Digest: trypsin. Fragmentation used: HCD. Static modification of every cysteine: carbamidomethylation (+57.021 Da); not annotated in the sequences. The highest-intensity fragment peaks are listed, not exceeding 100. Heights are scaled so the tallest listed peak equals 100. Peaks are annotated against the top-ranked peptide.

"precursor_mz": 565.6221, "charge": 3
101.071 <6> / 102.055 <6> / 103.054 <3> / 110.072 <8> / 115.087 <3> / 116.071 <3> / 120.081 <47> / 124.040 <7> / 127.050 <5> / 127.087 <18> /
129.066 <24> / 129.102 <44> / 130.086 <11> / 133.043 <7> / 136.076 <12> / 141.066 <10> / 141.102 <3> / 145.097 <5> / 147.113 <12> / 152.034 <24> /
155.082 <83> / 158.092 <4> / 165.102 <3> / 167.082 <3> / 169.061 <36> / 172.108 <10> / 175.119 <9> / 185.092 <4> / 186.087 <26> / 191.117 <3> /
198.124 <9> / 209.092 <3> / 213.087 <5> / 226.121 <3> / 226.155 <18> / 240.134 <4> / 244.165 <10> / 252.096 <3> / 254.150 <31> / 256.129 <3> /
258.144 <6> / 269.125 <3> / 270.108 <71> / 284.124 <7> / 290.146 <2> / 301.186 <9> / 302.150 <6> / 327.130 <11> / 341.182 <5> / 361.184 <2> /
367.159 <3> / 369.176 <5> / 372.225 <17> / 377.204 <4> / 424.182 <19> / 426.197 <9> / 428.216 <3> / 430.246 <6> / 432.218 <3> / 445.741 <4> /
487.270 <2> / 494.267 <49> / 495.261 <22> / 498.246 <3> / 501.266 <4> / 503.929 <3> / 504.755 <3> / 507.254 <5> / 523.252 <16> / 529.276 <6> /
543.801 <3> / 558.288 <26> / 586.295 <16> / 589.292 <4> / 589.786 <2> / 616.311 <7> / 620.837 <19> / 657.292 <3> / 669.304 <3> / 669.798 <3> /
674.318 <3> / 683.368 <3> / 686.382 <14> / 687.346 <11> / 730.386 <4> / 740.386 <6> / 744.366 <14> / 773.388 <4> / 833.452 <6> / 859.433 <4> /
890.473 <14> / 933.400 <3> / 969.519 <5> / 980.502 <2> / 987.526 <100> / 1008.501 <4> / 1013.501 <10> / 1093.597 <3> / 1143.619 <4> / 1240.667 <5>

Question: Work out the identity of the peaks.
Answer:
mz,ion
147.113,y(1) +K
244.165,y(2) +P
301.186,y(3) +G
372.225,y(4) +A
501.266,y(5) +E
558.288,y(6) +G
686.382,y(7) +K
833.452,y(8) +F
890.473,y(9) +G
445.741,y(9)²⁺
987.526,y(10) +P
494.267,y(10)²⁺
543.801,y(11)²⁺ +V
1143.619,y(12) +G
1240.667,y(13) +P
620.837,y(13)²⁺
503.929,y(16)³⁺ +PGD
186.087,b(2) +GQ
129.102,y(1)-H2O
130.086,y(1)-NH3
226.155,y(2)-H2O
969.519,y(10)-H2O
169.061,b(2)-NH3
158.092,a(2)
254.150,int PGV
270.108,int PGD
302.150,int PGF
327.130,int GDPG
367.159,int PGDP
369.176,int DPGV
424.182,int PGDPG
430.246,int PGFK
523.252,int PGDPGV
616.311,int PGFKGE
101.071,immonium Q
102.055,immonium E
120.081,immonium F

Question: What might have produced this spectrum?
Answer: GQPGDPGVPGFKGEAGPK
Conf.: very high, 99%